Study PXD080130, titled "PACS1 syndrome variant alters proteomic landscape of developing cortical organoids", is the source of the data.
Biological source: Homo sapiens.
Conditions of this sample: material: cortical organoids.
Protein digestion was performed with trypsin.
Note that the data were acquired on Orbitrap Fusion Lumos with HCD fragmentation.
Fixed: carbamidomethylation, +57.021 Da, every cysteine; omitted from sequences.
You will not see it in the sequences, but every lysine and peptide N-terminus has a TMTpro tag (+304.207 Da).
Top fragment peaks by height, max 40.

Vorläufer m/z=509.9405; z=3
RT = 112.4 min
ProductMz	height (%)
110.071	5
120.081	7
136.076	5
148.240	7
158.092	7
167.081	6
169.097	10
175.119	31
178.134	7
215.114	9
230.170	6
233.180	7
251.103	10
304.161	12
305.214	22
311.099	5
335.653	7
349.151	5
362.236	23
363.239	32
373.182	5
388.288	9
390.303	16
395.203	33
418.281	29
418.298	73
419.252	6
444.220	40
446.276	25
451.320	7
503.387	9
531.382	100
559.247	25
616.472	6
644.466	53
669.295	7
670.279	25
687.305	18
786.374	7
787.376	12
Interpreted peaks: y_1 = 175.119, y_2 = 304.161, b_1 = 418.298, b_2 = 531.382, b_3 = 644.466, y_1-NH3 = 158.092, y_3-H3PO4 = 373.182, y_4-H3PO4 = 444.220, y_5-H3PO4 = 559.247, y_6-H3PO4 = 687.305, y_7-H3PO4 = 786.374, a_1 = 390.303, a_2 = 503.387, a_3 = 616.472, intact tag = 305.214
ID: LLIVQDAS(+79.97)ER (99%)
Molecular formula: C57[13C]7H112N15[15N]2O23P
Calculated monoisotopic mass: 1526.8030 Da
Explained intensity: 58%
Backbone bonds with an ion: 5 of 9
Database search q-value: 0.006
Source protein: STARD3 N-terminal-like protein (STARD3NL, O95772)
Residues: 186-195
Observed mass: 1526.800 Da